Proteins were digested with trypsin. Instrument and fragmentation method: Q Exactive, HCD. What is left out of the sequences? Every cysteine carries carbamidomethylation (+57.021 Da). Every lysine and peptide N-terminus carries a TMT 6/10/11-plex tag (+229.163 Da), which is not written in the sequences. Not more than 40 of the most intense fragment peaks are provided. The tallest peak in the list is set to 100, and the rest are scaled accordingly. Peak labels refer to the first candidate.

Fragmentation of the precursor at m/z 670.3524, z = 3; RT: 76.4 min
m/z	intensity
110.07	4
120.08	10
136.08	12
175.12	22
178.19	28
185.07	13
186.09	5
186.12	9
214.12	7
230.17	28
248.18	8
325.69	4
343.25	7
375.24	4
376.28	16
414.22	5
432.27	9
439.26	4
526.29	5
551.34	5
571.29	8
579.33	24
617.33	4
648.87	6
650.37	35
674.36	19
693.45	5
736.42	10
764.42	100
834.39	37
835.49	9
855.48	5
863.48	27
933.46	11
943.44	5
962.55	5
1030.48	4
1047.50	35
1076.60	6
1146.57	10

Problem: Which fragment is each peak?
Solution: imm. F (120.08); y1 (175.12); int AN (186.09); int NV-28 (186.12); int NV (214.12); cleaved tag (230.17); y3 (375.24); b2 (432.27); a3 (551.34); b3 (579.33); y5 (617.33); b4 (650.37); y6 (674.36); a5 (736.42); b5 (764.42); y7 (834.39); a6 (835.49); b6 (863.48); y8 (933.46); b7 (962.55); y9-17 (1030.48); y9 (1047.50); b8 (1076.60); y10 (1146.57)

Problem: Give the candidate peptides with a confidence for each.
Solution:
* TTFANVVNVCGNQSIR - high

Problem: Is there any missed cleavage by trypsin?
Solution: No missed sites.